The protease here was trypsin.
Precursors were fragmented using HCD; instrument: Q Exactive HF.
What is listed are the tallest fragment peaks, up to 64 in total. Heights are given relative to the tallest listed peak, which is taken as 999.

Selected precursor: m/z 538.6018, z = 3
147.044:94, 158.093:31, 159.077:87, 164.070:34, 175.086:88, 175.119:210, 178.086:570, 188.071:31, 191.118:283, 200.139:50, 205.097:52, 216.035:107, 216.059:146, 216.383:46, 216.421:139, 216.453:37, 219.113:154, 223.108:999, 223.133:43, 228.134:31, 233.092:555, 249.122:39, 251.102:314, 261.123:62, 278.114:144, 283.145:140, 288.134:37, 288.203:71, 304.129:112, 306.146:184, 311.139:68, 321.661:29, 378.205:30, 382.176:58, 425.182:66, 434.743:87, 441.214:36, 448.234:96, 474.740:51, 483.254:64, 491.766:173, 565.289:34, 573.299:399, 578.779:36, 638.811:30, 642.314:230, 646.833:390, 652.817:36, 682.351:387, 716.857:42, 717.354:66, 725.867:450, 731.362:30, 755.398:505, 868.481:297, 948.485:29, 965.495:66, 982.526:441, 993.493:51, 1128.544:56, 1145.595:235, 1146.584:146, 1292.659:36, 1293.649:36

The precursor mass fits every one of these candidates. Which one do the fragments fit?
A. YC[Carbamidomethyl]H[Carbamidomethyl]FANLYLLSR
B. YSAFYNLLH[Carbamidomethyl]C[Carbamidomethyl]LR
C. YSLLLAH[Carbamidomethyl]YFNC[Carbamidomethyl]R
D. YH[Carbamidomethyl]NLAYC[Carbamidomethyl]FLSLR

B.

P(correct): 0.90
Peak assignments: 175.12 = y1 +R | 288.20 = y2 +L | 448.23 = y3 +C[Carbamidomethyl] | 642.31 = y4 +H[Carbamidomethyl] | 321.66 = y4++ | 755.40 = y5 +L | 378.21 = y5++ | 868.48 = y6 +L | 434.74 = y6++ | 982.53 = y7 +N | 491.77 = y7++ | 1145.60 = y8 +Y | 573.30 = y8++ | 1292.66 = y9 +F | 646.83 = y9++ | 682.35 = y10++ +A | 725.87 = y11++ +S | 251.10 = b2 +YS | 158.09 = y1-NH3 | 965.50 = y7-NH3 | 483.25 = y7-NH3++ | 716.86 = y11-H2O++ | 717.35 = y11-NH3++ | 233.09 = b2-H2O | 304.13 = b3-H2O | 223.11 = a2 | 159.08 = internal SA | 191.12 = internal AF-CO | 200.14 = internal NL-CO | 219.11 = internal AF | 228.13 = internal NL | 278.11 = internal YN | 283.15 = internal FY-CO | 288.13 = internal SAF-H2O | 306.15 = internal SAF | 311.14 = internal FY | 382.18 = internal AFY | 425.18 = internal FYN